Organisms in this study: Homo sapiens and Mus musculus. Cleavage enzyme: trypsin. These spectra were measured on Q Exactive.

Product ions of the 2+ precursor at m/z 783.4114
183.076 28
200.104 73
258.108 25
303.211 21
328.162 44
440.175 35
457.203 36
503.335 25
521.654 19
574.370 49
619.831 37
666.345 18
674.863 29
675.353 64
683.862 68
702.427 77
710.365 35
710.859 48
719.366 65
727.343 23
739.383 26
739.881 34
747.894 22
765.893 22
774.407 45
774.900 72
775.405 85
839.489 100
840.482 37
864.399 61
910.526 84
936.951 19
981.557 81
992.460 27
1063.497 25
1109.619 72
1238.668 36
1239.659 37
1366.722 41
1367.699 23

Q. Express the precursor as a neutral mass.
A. In daltons, 1564.808, from (m/z − 1.00728) × 2.

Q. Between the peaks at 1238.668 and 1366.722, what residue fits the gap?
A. The residue mass of glutamine (Q) is 128.059, which matches the gap of 128.054.

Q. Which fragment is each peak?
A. y(7) = 839.489, precursor-NH3 2+ 13C = 775.405, y(8) = 910.526, y(9) = 981.557, y(6) = 702.427, b(2) = 200.104, precursor-NH3 2+ = 774.900, y(10) = 1109.619, y(12) 2+ = 683.862, y(12)-NH3 2+ = 675.353, b(8) = 864.399, y(5) = 574.370, precursor-H2O 2+ = 774.407, b(3) = 328.162, y(12) = 1366.722, y(11) 2+ = 619.831, y(11) = 1238.668, b(4) = 457.203, b(4)-NH3 = 440.175, b(13) 2+ = 710.365, y(13)-NH3 2+ 13C = 739.881, y(12)-H2O 2+ = 674.863, b(2)-NH3 = 183.076, b(9) = 992.460, y(13)-NH3 2+ = 739.383, y(4) = 503.335, internal-QE = 258.108, b(10) = 1063.497, b(7) = 727.343, y(13) 2+ = 747.894, y(2) = 303.211

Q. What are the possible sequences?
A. AQQEQAAHQASLRK [0.99]

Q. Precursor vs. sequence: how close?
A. Computed m/z 783.4108, giving +0.8 ppm error.

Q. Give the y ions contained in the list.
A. y2, y4, y5, y6, y7, y8, y9, y10, y11, y12 and y13.

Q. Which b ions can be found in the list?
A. b2, b3, b4, b7, b8, b9, b10 and b13.

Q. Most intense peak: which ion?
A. The ion y(7) gives the peak at m/z 839.489; it corresponds to the last 7 residues (HQASLRK), charge 1+.